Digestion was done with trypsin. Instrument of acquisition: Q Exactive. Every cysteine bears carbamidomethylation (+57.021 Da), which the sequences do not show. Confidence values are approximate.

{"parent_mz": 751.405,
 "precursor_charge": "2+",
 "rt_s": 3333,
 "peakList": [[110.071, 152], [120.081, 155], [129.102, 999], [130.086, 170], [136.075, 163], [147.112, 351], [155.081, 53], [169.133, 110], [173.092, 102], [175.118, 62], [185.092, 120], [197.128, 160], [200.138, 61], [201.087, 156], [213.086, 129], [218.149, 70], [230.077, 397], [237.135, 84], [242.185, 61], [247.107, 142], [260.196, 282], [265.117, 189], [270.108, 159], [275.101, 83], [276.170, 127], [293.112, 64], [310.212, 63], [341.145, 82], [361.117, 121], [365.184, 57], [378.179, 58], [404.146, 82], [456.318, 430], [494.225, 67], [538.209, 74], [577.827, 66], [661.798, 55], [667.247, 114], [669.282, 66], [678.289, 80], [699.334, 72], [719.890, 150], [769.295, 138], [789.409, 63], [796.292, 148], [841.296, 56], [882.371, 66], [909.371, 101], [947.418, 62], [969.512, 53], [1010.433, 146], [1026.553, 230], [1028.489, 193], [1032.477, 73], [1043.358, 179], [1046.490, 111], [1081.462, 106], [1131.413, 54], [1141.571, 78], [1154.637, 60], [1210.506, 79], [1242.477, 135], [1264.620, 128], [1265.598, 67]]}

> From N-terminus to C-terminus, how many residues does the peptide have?
14 amino acid residues.

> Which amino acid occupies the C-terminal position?
Lysine (K).

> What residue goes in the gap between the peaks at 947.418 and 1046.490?
They sit 99.072 apart, and that matches valine (V) (residue mass 99.068).

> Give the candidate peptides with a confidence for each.
1) AEFKGGQDNVPVLK 99%

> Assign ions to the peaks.
129.102: y1-H2O | 456.318: y4 | 147.112: y1 | 260.196: y2 | 1026.553: y10 | 1028.489: b10-H2O | 130.086: y1-NH3 | 201.087: b2 | 120.081: imm F | 1046.490: b10 | 173.092: a2 | 577.827: y11++ | 310.212: int. PVL | 947.418: b9 | 242.185: y2-H2O | 1154.637: y11
Looks chimeric with: EYEATLEECCAK/2 at m/z 751.81, with 218.149: y2 | 293.112: b2 | 378.179: y3 | 538.209: y4 | 796.292: y6 | 1081.462: y9 | 1210.506: y10